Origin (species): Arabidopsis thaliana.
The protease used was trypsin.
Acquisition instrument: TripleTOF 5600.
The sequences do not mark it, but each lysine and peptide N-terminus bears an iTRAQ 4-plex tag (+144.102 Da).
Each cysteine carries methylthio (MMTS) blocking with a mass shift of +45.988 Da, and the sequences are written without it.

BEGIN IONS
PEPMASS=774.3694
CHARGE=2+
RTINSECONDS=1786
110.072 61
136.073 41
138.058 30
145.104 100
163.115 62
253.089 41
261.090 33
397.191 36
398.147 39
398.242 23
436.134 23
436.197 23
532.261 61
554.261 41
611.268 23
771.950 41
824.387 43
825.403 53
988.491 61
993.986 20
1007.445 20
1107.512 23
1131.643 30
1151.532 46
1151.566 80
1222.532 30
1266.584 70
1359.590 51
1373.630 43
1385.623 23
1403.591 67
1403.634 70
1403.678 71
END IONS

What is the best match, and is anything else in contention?
- HDYYTIGTYDR, probability 99%

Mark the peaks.
554.261 -> y4; 611.268 -> y5; 825.403 -> y7; 988.491 -> y8; 1151.532 -> y9; 1266.584 -> y10; 397.191 -> b2; 1373.630 -> b10; 532.261 -> a3; 110.072 -> Imm-H; 136.073 -> Imm-Y